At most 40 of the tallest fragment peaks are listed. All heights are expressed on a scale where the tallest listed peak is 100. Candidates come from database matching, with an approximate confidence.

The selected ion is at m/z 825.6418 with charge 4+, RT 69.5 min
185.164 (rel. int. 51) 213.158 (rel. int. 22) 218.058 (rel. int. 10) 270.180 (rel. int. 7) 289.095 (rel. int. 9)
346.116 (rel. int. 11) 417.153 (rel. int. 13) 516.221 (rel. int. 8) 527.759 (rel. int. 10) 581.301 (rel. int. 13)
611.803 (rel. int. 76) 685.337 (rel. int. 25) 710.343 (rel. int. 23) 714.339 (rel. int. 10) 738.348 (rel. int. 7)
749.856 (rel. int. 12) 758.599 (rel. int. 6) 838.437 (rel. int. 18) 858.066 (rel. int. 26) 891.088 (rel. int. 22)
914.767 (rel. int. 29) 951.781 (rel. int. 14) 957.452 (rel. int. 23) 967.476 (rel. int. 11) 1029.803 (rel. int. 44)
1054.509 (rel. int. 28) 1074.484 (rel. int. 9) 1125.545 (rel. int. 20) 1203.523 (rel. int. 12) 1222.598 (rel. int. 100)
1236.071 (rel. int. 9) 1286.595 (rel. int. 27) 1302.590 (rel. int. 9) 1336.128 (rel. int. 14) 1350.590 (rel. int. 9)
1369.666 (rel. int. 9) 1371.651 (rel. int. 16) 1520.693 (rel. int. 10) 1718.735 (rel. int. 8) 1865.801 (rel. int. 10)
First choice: VLGC[+57.0215]QAVTC[+57.0215]VAREELDEFPASEKEFTSAR - 99%
Mods: carbamidomethylation on C4 and carbamidomethylation on C9; Theoretical neutral mass: 3298.5598 Da; Explained intensity: 87%; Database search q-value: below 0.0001; Order taken from the database: V1-L2, C9-A11, R12-D16, F25-R29
Marked peaks: 185.164 a2, 213.158 b2, 218.058 internal-GC[+57.0215], 270.180 b3, 289.095 internal-C[+57.0215]Q, 346.116 internal-GC[+57.0215]Q, 417.153 internal-GC[+57.0215]QA, 527.759 y9++, 581.301 y5, 611.803 y11++, 685.337 y12++, 710.343 y6, 714.339 y18+++, 749.856 y13++, 838.437 y7, 858.066 y22+++, 891.088 y23+++, 914.767 y24+++, 957.452 y25+++, 967.476 y8, 1029.803 y27+++, 1054.509 y9, 1125.545 y10, 1222.598 y11, 1236.071 y21++, 1286.595 y22++, 1336.128 y23++, 1369.666 y12, 1371.651 y24++

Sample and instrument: For digestion, trypsin was used. Measured on Orbitrap Fusion Lumos (HCD).